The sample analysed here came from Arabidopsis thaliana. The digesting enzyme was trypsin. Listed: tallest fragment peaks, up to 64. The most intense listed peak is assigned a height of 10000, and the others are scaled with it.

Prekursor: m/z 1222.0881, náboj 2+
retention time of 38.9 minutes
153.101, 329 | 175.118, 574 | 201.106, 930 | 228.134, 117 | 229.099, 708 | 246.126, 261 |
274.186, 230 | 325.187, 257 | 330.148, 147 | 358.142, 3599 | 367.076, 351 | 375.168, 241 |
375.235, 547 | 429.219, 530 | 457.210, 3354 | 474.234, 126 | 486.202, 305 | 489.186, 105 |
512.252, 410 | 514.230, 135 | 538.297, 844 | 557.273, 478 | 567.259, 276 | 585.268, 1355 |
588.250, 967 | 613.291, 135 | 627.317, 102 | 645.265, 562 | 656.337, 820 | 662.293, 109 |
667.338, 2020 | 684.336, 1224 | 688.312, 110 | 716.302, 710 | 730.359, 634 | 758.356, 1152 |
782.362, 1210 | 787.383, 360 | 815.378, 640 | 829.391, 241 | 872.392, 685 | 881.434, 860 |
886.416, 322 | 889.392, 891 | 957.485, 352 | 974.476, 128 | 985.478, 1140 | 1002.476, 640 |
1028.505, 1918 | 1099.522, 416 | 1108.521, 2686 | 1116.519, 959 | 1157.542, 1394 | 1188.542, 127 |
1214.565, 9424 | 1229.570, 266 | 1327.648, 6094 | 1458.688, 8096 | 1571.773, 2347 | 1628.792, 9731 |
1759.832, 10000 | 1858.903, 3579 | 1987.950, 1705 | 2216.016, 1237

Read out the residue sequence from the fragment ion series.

The precursor ion (m/z 1222.0881, charge 2+) has a neutral mass of 2442.162 Da.

y-ion ladder, read starting at the C-terminus, from H2O plus a proton (19.018):
y1 175.118: +156.100 = R
y2 274.186: +99.068 = V
y3 375.235: +101.049 = T
y4 538.297: +163.062 = Y
y5 667.338: +129.041 = E
y6 782.362: +115.024 = D
y7 881.434: +99.072 = V
y8 1028.505: +147.071 = F
y9 1157.542: +129.037 = E
y10 1214.565: +57.023 = G
y11 1327.648: +113.083 = L/I
y12 1458.688: +131.040 = M
y13 1571.773: +113.085 = L/I
y14 1628.792: +57.019 = G
y15 1759.832: +131.040 = M
y16 1858.903: +99.071 = V
y17 1987.950: +129.047 = E
Spacing between the final y ion and MH+: 455.22 = a gap, not read here

For the b series, read from the N-terminus and start from a proton (1.007):
b? 228.134: +227.127 = a gap consistent with A + R, or L/I + N, or Q + V
b? 325.187: +97.053 = P
b? 585.268: +260.081 = a gap consistent with E + M
b? 684.336: +99.068 = V
b? 815.378: +131.042 = M
b? 872.392: +57.014 = G
b? 985.478: +113.086 = L/I
b? 1116.519: +131.041 = M

From b 325.187, y 1987.950 and the neutral mass: 131.04 = M

That gives <227.127>PMEVMGLMLGEFVDEYTVR; these steps do not settle the rest. Leu and Ile weigh the same, so both are written L.

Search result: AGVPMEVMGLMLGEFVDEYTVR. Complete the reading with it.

227.127 = AGV (calculated 227.127)
Peptide mass: 2442.163 Da (calculated).

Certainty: very high
Fragment matches: y1 175.118, internal-PM-CO 201.106, b3 228.134, internal-PM 229.099, y2 274.186, b4 325.187, internal-PME 358.142, y3 375.235, internal-VPME 457.210, y4 538.297, a6 557.273, b6-H2O 567.259, b6 585.268, internal-PMEVM 588.250, a7 656.337, y5 667.338, b7 684.336, y6 782.362, a8 787.383, b8 815.378, b9 872.392, y7 881.434, a10 957.485, b10 985.478, y8 1028.505, y19-H2O^2+ 1099.522, y19^2+ 1108.521, b11 1116.519, y9 1157.542, y10 1214.565, y11 1327.648, y12 1458.688, y13 1571.773, y14 1628.792, y15 1759.832, y16 1858.903, y17 1987.950